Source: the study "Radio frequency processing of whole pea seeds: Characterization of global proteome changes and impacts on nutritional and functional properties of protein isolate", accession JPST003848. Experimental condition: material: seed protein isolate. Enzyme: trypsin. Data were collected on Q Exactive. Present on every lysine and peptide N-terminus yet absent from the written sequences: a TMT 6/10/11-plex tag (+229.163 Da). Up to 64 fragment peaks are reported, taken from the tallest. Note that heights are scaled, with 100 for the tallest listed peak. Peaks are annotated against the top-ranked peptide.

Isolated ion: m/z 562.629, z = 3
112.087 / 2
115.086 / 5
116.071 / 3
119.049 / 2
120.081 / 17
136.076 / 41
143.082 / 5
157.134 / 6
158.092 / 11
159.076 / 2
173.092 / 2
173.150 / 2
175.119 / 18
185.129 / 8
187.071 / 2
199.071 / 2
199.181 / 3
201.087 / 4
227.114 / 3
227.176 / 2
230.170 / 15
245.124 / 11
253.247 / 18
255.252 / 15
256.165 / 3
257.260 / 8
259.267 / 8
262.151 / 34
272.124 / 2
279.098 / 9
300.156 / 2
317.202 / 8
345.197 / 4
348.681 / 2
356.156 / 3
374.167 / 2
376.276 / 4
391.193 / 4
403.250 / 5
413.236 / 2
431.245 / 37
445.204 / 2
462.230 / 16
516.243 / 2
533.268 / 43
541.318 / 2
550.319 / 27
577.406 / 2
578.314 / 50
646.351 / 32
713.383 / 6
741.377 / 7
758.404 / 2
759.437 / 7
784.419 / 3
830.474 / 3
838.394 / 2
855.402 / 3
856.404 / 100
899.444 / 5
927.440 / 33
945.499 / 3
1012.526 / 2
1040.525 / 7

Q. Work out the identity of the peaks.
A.
| m/z | ion |
|---|---|
| 856.404 | b5 |
| 578.314 | b3 |
| 533.268 | y5 |
| 136.076 | imm Y |
| 431.245 | b2 |
| 262.151 | y2 |
| 927.440 | b6 |
| 646.351 | y6 |
| 550.319 | a3 |
| 175.119 | y1 |
| 120.081 | imm F |
| 462.230 | y4 |
| 230.170 | whole tag |
| 245.124 | y2-NH3 |
| 158.092 | y1-NH3 |
| 279.098 | internal YD |
| 317.202 | b1 |
| 185.129 | internal AL |
| 759.437 | y7 |
| 741.377 | b4 |
| 1040.525 | b7 |
| 157.134 | internal AL-CO |
| 713.383 | a4 |
| 115.086 | internal AA-CO |
| 899.444 | a6 |
| 143.082 | internal AA |
| 403.250 | a2 |
| 201.087 | internal AE |
| 391.193 | y3 |
| 945.499 | y9 |
| 199.181 | internal LL-CO |
| 830.474 | y8 |
| 256.165 | internal LAA |
| 187.071 | internal DA |
| 173.092 | internal AE-CO |
| 112.087 | imm R-NH3 |
| 445.204 | y4-NH3 |
| 374.167 | y3-NH3 |
| 413.236 | b2-H2O |
| 1012.526 | a7 |
| 838.394 | b5-H2O |
| 300.156 | internal DAL |
| 159.076 | internal DA-CO |
| 227.176 | internal LL |
| 272.124 | internal AAE |
| 516.243 | y5-NH3 |

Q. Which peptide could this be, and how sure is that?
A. SNFYDALLAAESR, probability 99%

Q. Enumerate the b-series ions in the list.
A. b1, b2, b3, b4, b5, b6 and b7.

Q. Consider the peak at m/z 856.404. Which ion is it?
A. At m/z 856.404: b5, corresponding to the first 5 residues (SNFYD), charge 1+.

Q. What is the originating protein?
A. Translin-1 (KIW84_051820, A0A9D5AE82, Pisum sativum), residues 664 to 676; the same sequence is also encoded elsewhere (other genes: 3).

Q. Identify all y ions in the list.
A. y1, y2, y3, y4, y5, y6, y7, y8 and y9.